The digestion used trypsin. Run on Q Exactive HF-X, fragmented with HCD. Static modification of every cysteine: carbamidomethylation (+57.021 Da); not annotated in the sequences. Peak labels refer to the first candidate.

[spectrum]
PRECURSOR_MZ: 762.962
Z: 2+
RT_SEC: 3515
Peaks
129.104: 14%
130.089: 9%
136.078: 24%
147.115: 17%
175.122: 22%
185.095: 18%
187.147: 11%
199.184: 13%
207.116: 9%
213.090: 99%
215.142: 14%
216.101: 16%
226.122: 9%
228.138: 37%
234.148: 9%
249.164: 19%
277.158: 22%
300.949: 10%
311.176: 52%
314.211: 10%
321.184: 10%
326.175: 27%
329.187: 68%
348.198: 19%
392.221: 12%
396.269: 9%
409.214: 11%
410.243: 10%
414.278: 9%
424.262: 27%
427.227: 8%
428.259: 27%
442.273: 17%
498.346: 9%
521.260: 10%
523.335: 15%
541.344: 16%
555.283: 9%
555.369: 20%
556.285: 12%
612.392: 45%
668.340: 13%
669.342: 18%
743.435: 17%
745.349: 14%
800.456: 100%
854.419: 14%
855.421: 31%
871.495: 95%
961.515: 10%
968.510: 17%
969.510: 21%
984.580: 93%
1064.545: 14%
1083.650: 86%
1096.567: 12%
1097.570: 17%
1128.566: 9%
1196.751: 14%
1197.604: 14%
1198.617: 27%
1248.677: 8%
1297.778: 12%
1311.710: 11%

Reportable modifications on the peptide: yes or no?
Modifications to report: none.

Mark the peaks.
175.122 → y1 +R
498.346 → y4 +PLI
555.369 → y5 +G
612.392 → y6 +G
743.435 → y7 +M
800.456 → y8 +G
871.495 → y9 +A
984.580 → y10 +I
1083.650 → y11 +V
1297.778 → y13 +TI
228.138 → b2 +IN
329.187 → b3 +T
442.273 → b4 +I
541.344 → b5 +V
392.221 → y8-NH3++
311.176 → b3-H2O
424.262 → b4-H2O
523.335 → b5-H2O
414.278 → a4
187.147 → int TI-CO
215.142 → int TI
216.101 → int NT
314.211 → int TIV
428.259 → int NTIV

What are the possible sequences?
INTIVIAGMGGPLIR (prob. 99%)
Likely interfering peptide: PDITQIWFEASSK, charge 2, m/z 761.39; its peaks: y1 147.115, b2 213.090, y2 234.148, y3 321.184, b3 326.175, b4 427.227, b5 555.283, y7 854.419